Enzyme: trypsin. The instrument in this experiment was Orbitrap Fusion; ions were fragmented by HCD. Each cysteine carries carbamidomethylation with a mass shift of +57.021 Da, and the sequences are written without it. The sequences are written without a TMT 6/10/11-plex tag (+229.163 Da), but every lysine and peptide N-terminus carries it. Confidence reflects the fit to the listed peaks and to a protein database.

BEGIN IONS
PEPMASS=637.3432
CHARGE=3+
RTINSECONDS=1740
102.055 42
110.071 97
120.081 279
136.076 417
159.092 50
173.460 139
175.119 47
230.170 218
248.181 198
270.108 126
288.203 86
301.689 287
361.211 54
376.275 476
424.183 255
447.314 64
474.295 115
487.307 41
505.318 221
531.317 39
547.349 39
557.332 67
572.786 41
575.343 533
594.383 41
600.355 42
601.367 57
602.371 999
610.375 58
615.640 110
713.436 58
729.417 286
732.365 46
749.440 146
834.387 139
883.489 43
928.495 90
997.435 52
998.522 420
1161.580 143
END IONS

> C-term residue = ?
K, lysine.

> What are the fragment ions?
102.055 is Imm-E | 120.081 is Imm-F | 136.076 is Imm-Y | 230.170 is cleaved tag | 270.108 is int PGD | 301.689 is y3++ | 361.211 is b1 | 376.275 is y1 | 424.183 is int PGPGD | 474.295 is b2 | 487.307 is y2-H2O | 505.318 is y2 | 547.349 is a3 | 557.332 is b3-H2O | 575.343 is b3 | 602.371 is y3 | 729.417 is b5 | 749.440 is y4 | 883.489 is b7 | 998.522 is b8 | 1161.580 is b9

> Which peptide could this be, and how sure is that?
#1 MLTPGPGDYFPEK 99%

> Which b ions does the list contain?
b1, b2, b3, b5, b7, b8 and b9.